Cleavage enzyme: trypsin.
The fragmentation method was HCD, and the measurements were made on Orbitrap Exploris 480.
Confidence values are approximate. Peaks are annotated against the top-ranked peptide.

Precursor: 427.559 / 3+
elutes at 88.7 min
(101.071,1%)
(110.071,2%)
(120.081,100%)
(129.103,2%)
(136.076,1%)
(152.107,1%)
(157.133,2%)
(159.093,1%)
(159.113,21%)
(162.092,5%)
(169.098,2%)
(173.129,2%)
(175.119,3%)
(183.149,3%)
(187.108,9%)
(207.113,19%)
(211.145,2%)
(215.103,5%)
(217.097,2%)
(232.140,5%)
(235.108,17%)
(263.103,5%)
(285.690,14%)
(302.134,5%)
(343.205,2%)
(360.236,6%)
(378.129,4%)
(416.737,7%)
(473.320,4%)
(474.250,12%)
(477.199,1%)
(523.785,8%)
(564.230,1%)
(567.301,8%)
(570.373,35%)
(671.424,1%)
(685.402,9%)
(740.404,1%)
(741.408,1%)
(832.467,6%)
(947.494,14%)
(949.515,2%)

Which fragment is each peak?
y1 +R at 175.119 | y2 +G at 232.140 | y3 +K at 360.236 | y4 +L at 473.320 | y5 +P at 570.373 | y5++ at 285.690 | y6 +D at 685.402 | y6++ at 343.205 | y7 +F at 832.467 | y7++ at 416.737 | y8 +D at 947.494 | y8++ at 474.250 | y9++ +V at 523.785 | y10++ +S at 567.301 | b2 +FS at 235.108 | b2-H2O at 217.097 | a2 at 207.113 | internal SV-CO at 159.113 | internal SV-H2O at 169.098 | internal PL-CO at 183.149 | internal SV at 187.108 | internal PL at 211.145 | internal VD at 215.103 | internal DF at 263.103 | internal SVD at 302.134 | internal DFD at 378.129 | internal VDFD at 477.199 | imm. F at 120.081

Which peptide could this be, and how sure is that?
FSVDFDPLKGR, probability 0.99

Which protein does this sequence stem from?
DUF2218 domain-containing protein (RL0014, Q1MNE3, Rhizobium johnstonii), residues 32 to 42; it is shared, with other genes numbering 8.

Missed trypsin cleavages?
The count is 1, after K9.